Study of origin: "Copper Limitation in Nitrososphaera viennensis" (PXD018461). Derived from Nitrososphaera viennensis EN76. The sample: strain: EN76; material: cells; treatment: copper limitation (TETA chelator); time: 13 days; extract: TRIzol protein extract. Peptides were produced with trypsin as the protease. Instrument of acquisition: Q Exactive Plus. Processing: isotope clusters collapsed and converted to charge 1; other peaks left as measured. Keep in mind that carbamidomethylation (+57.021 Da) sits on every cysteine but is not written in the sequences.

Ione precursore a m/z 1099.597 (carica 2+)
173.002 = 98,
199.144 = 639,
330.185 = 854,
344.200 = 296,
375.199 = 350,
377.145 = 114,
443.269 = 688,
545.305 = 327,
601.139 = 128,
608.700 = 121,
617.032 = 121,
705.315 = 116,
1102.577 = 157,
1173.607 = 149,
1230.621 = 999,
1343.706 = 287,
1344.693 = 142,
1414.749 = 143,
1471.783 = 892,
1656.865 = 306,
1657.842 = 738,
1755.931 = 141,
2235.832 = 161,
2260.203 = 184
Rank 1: VVMLVGQGALGATDEVIAVAER
How sure: 0.99
Also possible: n/a
Formula: C95H164N26O31S | Monoisotopic mass: 2197.1777 Da | Share of listed intensity explained: 76% | Bond coverage: 12 of 21 | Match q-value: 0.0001 | Precursor neutral mass: 2197.179 Da
Peak labels:
| m/z | ion |
|---|---|
| 199.144 | b2 |
| 330.185 | b3 |
| 344.200 | internal VML |
| 375.199 | y3 |
| 443.269 | b4 |
| 545.305 | y5 |
| 1102.577 | y10 |
| 1173.607 | y11 |
| 1230.621 | y12 |
| 1343.706 | y13 |
| 1414.749 | y14 |
| 1471.783 | y15 |
| 1656.865 | y17 |
| 1755.931 | y18 |